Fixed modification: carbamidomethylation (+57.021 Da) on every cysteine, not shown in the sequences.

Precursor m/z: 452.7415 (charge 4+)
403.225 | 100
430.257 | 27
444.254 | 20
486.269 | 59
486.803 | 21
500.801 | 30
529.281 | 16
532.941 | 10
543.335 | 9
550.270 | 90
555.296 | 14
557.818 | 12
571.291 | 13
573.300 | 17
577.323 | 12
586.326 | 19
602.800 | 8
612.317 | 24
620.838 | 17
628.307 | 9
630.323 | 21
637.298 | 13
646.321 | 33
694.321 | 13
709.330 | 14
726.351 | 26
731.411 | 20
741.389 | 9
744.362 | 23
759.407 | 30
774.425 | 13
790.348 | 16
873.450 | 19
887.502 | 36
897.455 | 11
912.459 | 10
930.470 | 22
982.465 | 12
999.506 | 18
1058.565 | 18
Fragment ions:
550.270 y4
486.269 y4-CH4SO
887.502 b8
500.801 b9^2
744.362 y7-CH4SO
630.323 y6-CH4SO
444.254 b8^2
586.326 b11^2
573.300 y5-CH4SO
620.838 b12-H2O^2
790.348 y7-H2O
529.281 internal PFGIN
694.321 y6
637.298 y5
577.323 b11-H2O^2
557.818 b10^2
602.800 y11-H2O^2
Hits:
1. IKTDKPFGINGSM[Oxidation]DLR, fairly high
Error: +3.9 ppm; Bond coverage: 5 of 15; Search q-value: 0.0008; Neutral mass: 1806.937 Da

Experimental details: Species: Arabidopsis thaliana. Sample conditions: strain: Col-0; time: 2.5 weeks growth; medium: soil, 16 hour photoperiod. The digesting enzyme was trypsin. For these measurements the instrument was Q Exactive.